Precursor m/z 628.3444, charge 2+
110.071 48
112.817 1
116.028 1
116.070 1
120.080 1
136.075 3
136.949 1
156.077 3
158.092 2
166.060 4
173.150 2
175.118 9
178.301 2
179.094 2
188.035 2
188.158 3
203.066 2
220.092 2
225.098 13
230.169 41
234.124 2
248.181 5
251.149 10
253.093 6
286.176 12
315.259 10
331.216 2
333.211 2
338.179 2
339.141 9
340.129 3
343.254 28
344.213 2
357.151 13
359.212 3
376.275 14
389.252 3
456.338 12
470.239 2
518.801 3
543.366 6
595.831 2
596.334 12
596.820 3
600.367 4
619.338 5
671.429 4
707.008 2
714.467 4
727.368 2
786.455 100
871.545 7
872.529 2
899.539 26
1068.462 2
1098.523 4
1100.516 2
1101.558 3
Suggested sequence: [TMT6plex]-LISQDIHSN
Estimated confidence: near certain, 99%
Molecular formula: C51[13C]4H91N14[15N]O18 | Mass error: -2.3 ppm | Explained intensity: 72% | Backbone bonds with an ion: 7 of 8 | Neutral mass: 1254.674 Da | Order not fixed by the main ion series: S8-N9
Ions assigned:
110.071 48 immonium H
112.817 1 ?
116.028 1 ?
116.070 1 ?
120.080 1 ?
136.075 3 ?
136.949 1 ?
156.077 3 ?
158.092 2 ?
166.060 4 ?
173.150 2 ?
175.118 9 ?
178.301 2 ?
179.094 2 ?
188.035 2 ?
188.158 3 ?
203.066 2 y2-NH3
220.092 2 y2
225.098 13 internal HS
230.169 41 intact tag
234.124 2 ?
248.181 5 ?
251.149 10 internal IH
253.093 6 ?
286.176 12 ?
315.259 10 a1
331.216 2 ?
333.211 2 ?
338.179 2 ?
339.141 9 y3-H2O
340.129 3 ?
343.254 28 b1
344.213 2 ?
357.151 13 y3
359.212 3 ?
376.275 14 ?
389.252 3 ?
456.338 12 b2
470.239 2 y4
518.801 3 b7 2+
543.366 6 b3
595.831 2 ?
596.334 12 ?
596.820 3 ?
600.367 4 ?
619.338 5 prec-H2O 2+
671.429 4 b4
707.008 2 ?
714.467 4 ?
727.368 2 ?
786.455 100 b5
871.545 7 a6
872.529 2 ?
899.539 26 b6
1068.462 2 ?
1098.523 4 ?
1100.516 2 ?
1101.558 3 ?

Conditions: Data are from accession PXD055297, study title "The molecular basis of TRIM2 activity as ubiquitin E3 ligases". The study covers Homo sapiens and Mus musculus. Sample details: method: TMT isobaric labelling, high pH reversed-phase fractionation, nanoLC-MS/MS DDA; fraction: fraction 10. For digestion, trypsin was used. The spectra were recorded with HCD fragmentation.